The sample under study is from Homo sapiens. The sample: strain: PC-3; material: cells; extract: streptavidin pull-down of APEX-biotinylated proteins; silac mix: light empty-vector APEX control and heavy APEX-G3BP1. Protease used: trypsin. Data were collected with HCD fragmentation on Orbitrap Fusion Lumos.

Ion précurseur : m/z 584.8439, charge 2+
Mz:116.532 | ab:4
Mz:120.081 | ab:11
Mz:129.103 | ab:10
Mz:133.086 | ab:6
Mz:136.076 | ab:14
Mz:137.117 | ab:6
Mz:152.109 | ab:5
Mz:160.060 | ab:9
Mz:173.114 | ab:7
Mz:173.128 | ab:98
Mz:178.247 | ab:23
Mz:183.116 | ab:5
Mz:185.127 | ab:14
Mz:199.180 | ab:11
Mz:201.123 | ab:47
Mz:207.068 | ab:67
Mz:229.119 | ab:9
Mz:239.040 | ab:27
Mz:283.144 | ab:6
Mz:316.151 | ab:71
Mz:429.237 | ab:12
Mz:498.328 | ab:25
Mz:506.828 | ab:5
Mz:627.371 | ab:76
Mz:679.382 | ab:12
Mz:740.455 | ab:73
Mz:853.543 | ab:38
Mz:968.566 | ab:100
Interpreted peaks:
- 185.13: y1
- 498.33: y4
- 627.37: y5
- 740.46: y6
- 853.54: y7
- 968.57: y8
- 201.12: b2
- 316.15: b3
- 429.24: b4
- 183.12: b2-18
- 173.13: a2
- 229.12: int. LD
Putative peptide: SLDLIESLLR[Label:13C(6)15N(4)]
Est. probability: 99%
Modifications: a heavy SILAC label on R10; Precursor error: -0.5 ppm; Share of listed intensity explained: 72%; Protein: CCR4-NOT transcription complex subunit 1 (CNOT1, A5YKK6); Location: 450-459; Organism: Homo sapiens; Residues the ladder does not order: S1-L2, S7-L9